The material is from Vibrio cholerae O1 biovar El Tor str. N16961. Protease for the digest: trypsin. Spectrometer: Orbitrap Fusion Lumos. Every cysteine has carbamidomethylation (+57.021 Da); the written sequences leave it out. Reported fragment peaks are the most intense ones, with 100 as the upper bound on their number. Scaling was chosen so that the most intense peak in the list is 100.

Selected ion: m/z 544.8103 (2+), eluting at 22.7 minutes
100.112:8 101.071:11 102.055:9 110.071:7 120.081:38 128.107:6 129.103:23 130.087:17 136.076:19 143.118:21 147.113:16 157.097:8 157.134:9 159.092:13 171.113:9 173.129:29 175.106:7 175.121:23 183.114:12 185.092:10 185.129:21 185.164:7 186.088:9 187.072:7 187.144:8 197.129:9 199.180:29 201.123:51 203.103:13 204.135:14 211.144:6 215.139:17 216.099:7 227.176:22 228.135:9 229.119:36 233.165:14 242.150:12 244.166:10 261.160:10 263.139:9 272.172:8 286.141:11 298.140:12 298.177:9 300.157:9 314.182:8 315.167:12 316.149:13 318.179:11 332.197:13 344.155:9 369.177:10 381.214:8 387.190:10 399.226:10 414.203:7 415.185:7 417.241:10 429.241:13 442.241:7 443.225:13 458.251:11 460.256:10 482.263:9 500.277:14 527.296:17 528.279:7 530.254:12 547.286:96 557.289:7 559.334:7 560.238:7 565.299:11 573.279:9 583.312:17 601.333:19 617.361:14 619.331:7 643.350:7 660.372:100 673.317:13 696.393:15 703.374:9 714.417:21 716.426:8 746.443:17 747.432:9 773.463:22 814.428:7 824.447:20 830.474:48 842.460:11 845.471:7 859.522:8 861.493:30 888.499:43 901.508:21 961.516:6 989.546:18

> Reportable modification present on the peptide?
Negative.

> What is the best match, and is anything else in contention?
VTDILQMIR
ID confidence: very high

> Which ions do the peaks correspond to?
101.071  immonium Q
173.129  a2
175.121  y1
183.114  b2-H2O
201.123  b2
298.140  b3-H2O
316.149  b3
429.241  b4
643.350  y5-NH3
773.463  y6
888.499  y7
989.546  y8

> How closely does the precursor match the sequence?
The computed m/z is 544.8103; the error is therefore +0.1 ppm.

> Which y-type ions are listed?
y1, y6, y7 and y8.